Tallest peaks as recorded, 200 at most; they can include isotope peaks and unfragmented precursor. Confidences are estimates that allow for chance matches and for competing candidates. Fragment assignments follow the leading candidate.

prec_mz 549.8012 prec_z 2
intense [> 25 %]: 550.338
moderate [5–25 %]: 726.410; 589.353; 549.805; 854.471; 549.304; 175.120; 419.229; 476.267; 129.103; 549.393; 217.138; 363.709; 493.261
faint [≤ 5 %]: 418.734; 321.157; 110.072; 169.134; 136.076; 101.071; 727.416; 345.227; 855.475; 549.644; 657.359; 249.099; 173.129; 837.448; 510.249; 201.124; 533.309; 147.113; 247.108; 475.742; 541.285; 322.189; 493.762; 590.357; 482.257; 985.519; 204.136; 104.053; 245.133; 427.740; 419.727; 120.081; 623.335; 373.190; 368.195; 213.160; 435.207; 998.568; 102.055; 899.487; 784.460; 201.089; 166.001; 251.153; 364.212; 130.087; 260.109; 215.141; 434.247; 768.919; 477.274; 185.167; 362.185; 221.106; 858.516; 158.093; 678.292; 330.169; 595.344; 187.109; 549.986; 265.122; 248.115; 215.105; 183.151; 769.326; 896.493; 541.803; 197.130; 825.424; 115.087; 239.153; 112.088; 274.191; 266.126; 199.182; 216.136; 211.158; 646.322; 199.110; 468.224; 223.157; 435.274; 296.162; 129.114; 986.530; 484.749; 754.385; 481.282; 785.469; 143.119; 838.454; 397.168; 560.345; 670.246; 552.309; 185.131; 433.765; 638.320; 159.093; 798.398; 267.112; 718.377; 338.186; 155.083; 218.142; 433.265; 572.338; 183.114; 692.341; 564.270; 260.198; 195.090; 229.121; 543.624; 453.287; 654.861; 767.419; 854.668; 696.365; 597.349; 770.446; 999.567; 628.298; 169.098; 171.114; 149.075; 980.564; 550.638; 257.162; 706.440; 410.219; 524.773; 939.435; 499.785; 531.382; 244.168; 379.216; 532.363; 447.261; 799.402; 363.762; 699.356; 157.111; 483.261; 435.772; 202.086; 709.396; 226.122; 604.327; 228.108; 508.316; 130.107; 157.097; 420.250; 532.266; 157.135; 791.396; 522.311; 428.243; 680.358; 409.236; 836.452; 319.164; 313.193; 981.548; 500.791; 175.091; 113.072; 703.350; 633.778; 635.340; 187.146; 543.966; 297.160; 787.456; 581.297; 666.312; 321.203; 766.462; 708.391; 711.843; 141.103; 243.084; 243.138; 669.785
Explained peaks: 175.120 y1+; 274.191 y2+; 345.227 y3+; 476.267 y4+; 589.353 y5+; 726.410 y6+; 363.709 y6++; 854.471 y7+; 427.740 y7++; 985.519 y8+; 493.261 y8++; 245.133 b2+; 373.190 b3+; 510.249 b4+; 623.335 b5+; 754.385 b6+; 825.424 b7+; 157.111 y1-H2O+; 158.093 y1-NH3+; 257.162 y2-NH3+; 709.396 y6-NH3+; 837.448 y7-NH3+; 419.229 y7-NH3++; 484.749 y8-NH3++; 217.138 a2+; 482.257 a4+; 595.344 a5+; 541.285 prec-NH3++; 549.805 prec++; 143.119 int(AV-CO); 171.114 int(AV); 223.157 int(HL-CO); 251.153 int(HL); 260.109 int(MQ); 266.126 int(QH); 397.168 int(MQH); 101.071 Imm-Q; 104.053 Imm-M; 110.072 Imm-H; 112.088 Imm-R-NH3; 129.114 Imm-R; 218.142 a2+ isotope; 364.212 y6++ isotope; 419.727 y7-NH3++ isotope; 428.243 y7++ isotope; 477.274 y4+ isotope; 483.261 a4+ isotope; 493.762 y8++ isotope; 590.357 y5+ isotope; 727.416 y6+ isotope; 838.454 y7-NH3+ isotope; 855.475 y7+ isotope; 986.530 y8+ isotope
Proposed peptide: LMQHLMAVR (prob. 99%)
Modified residues: none
Theoretical neutral mass: 1097.5838 Da
Matched intensity: 36%
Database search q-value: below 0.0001
Protein: ABC transporter, ATP-binding protein/permease protein (DVU_1017, Q72DB2)
Protein positions: 286-294
Protein's organism: Nitratidesulfovibrio vulgaris
Precursor neutral mass: 1097.588 Da
Residues whose order the peaks leave open: none

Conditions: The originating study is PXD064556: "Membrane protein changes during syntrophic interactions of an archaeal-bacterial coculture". Species in the dataset: Nitratidesulfovibrio vulgaris str. Hildenborough and Methanococcus maripaludis S2. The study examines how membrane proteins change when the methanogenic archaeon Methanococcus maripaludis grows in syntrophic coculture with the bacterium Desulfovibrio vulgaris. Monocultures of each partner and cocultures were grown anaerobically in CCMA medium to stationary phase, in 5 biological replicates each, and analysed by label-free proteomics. Conditions of this sample: material: whole cells; medium: CCMA medium, anaerobic, 37 °C; time: stationary phase. Proteolytic enzyme: trypsin. Recorded with HCD fragmentation (instrument: Orbitrap Exploris 480).